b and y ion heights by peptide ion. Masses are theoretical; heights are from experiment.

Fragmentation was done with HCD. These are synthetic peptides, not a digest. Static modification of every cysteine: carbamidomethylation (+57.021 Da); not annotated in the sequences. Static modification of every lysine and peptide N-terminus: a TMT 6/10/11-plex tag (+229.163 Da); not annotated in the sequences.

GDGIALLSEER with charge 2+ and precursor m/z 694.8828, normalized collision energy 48
175.119 [0.790] (y1)
287.192 [0.100] (b1)
304.162 [0.540] (y2)
402.219 [0.420] (b2)
433.204 [0.030] (y3)
459.240 [0.440] (b3)
520.236 [0.070] (y4)
572.324 [0.660] (b4)
633.320 [0.070] (y5)
643.361 [1.000] (b5)
746.404 [0.040] (y6)
756.445 [0.270] (b6)
817.441 [0.060] (y7)
869.529 [0.030] (b7)
956.561 [0.020] (b8)
987.547 [0.210] (y9)

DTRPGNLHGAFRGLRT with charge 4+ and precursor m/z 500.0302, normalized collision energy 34
120.066 [0.150] (y1)
301.677 [0.110] (b3++)
345.197 [0.820] (b1)
374.207 [0.080] (b8+++)
393.214 [0.120] (b9+++)
435.735 [0.050] (b6++)
439.254 [0.050] (y8++)
446.272 [0.090] (y4)
492.277 [0.190] (b7++)
507.783 [0.100] (y9++)
517.950 [0.550] (b12+++)
536.957 [0.040] (b13+++)
551.641 [1.000] (y15+++)
589.317 [0.080] (b9++)
621.347 [0.050] (y11++)
624.836 [0.050] (b10++)
649.857 [0.060] (y12++)
698.384 [0.310] (y13++)
699.399 [0.070] (b4)

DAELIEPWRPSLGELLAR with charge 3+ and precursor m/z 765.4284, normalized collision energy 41
175.119 [0.910] (y1)
246.156 [0.110] (y2)
345.197 [0.460] (b1)
359.240 [0.050] (y3)
416.234 [0.220] (b2)
472.324 [0.270] (y4)
478.282 [0.030] (y9++)
545.277 [1.000] (b3)
556.333 [0.040] (y10++)
601.367 [0.020] (y5)
649.372 [0.020] (y11++)
658.361 [0.970] (b4)
670.364 [0.080] (b9++)
697.899 [0.390] (y12++)
762.406 [0.040] (b11++)
771.445 [0.430] (b5)
818.962 [0.030] (y14++)
847.459 [0.060] (b13++)
858.504 [0.090] (y8)
875.504 [0.050] (y15++)
900.488 [0.340] (b6)
911.980 [0.240] (b14++)
940.025 [0.020] (y16++)
955.557 [0.550] (y9)
968.523 [0.050] (b15++)
975.544 [0.090] (y17++)
997.540 [0.010] (b7)
1025.065 [0.020] (b16++)
1060.583 [0.030] (b17++)

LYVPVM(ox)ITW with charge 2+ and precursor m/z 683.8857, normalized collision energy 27
205.097 [0.180] (y1)
306.145 [0.480] (y2)
343.254 [0.030] (b1)
419.229 [0.040] (y3)
506.318 [0.080] (b2)
566.264 [0.020] (y4)
605.386 [1.000] (b3)
762.385 [0.070] (y6)
801.507 [0.630] (b5)
948.543 [0.840] (b6)
1061.627 [0.450] (b7)
1162.674 [0.120] (b8)

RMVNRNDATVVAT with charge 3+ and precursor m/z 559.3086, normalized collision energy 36
120.066 [0.720] (y1)
191.103 [0.440] (y2)
386.271 [0.030] (b1)
443.766 [0.030] (b5++)
500.787 [0.030] (b6++)
558.301 [0.360] (b7++)
593.819 [0.060] (b8++)
644.343 [0.570] (b9++)
676.351 [0.030] (y7)
693.877 [1.000] (b10++)
730.423 [0.110] (b4)
743.411 [0.480] (b11++)
778.930 [0.140] (b12++)

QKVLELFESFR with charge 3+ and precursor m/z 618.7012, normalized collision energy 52
120.081 [1.000] (Imm-F)
175.119 [0.460] (y1)
322.187 [0.070] (y2)
407.781 [0.270] (b3++)
409.219 [0.210] (y3)
464.323 [0.250] (b4++)
528.845 [0.460] (b5++)
538.262 [0.040] (y4)
585.387 [0.060] (b6++)
685.330 [0.040] (y5)
715.487 [0.030] (b2)
798.414 [0.050] (y6)
814.555 [0.020] (b3)
927.457 [0.020] (y7)
1040.541 [0.030] (y8)
1056.682 [0.010] (b5)
1139.609 [0.010] (y9)

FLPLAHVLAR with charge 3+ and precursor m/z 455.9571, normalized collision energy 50
175.119 [0.310] (y1)
246.156 [0.060] (y2)
298.187 [0.020] (y5++)
359.240 [0.160] (y3)
377.239 [1.000] (b1)
458.309 [0.190] (y4)
490.323 [0.780] (b2)
587.375 [0.060] (b3)
595.367 [0.050] (y5)
596.376 [0.010] (b9++)
666.405 [0.030] (y6)
700.460 [0.060] (b4)
771.497 [0.020] (b5)

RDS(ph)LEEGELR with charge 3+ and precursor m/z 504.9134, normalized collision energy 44
175.119 [1.000] (y1)
193.639 [0.200] (b1++)
251.153 [0.560] (b2++)
288.203 [0.740] (y2)
334.652 [0.030] (b3++)
386.271 [0.070] (b1)
417.246 [0.050] (y3)
474.267 [0.370] (y4)
501.298 [0.070] (b2)
603.310 [0.240] (y5)
732.352 [0.130] (y6)
845.436 [0.060] (y7)

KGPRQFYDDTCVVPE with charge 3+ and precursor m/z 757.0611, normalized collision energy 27
148.060 [0.010] (y1)
245.113 [1.000] (y2)
344.182 [0.060] (y3)
725.914 [0.080] (b8++)
783.427 [0.140] (b9++)
833.951 [0.060] (b10++)
913.967 [0.250] (b11++)
963.501 [0.470] (b12++)
1013.035 [0.520] (b13++)

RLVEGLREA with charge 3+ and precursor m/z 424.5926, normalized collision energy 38
193.639 [0.900] (b1++)
219.098 [0.030] (y2)
244.645 [0.010] (y4++)
250.181 [0.130] (b2++)
273.156 [0.020] (y5++)
299.716 [0.120] (b3++)
364.237 [0.410] (b4++)
375.199 [0.140] (y3)
386.271 [0.060] (b1)
392.748 [1.000] (b5++)
449.290 [0.410] (b6++)
488.283 [0.100] (y4)
545.304 [0.650] (y5)
674.347 [0.450] (y6)
727.466 [0.010] (b4)
773.415 [0.120] (y7)
784.488 [0.070] (b5)
886.499 [0.090] (y8)
897.572 [0.030] (b6)

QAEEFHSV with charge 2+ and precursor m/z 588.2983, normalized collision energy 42
118.086 [0.020] (y1)
205.118 [0.030] (y2)
342.177 [0.080] (y3)
358.229 [0.180] (b1)
429.266 [0.160] (b2)
486.243 [0.030] (b6++)
529.759 [0.030] (b7++)
558.308 [0.380] (b3)
687.351 [1.000] (b4)
834.419 [0.380] (b5)